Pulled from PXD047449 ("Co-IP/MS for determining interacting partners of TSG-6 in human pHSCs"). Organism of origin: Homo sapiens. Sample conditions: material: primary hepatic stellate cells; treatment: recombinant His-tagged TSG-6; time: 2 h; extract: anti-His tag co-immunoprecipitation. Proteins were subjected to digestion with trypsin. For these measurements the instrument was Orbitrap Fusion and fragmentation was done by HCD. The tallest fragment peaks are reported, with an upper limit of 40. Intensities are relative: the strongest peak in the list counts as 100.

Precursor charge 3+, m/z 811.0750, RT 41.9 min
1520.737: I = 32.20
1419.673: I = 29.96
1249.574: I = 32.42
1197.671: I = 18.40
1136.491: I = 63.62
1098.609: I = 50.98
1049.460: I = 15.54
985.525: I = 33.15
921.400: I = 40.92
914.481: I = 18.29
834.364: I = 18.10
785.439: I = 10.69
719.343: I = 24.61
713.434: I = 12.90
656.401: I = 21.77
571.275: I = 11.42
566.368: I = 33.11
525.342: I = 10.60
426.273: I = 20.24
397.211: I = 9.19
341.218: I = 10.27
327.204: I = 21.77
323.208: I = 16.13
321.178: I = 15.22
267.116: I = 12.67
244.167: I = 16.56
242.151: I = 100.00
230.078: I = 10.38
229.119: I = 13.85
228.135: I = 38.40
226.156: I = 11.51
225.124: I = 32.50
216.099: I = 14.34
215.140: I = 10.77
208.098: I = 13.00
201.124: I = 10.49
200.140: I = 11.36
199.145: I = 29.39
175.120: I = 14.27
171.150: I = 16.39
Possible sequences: unidentified
Precursor neutral mass: 2430.203 Da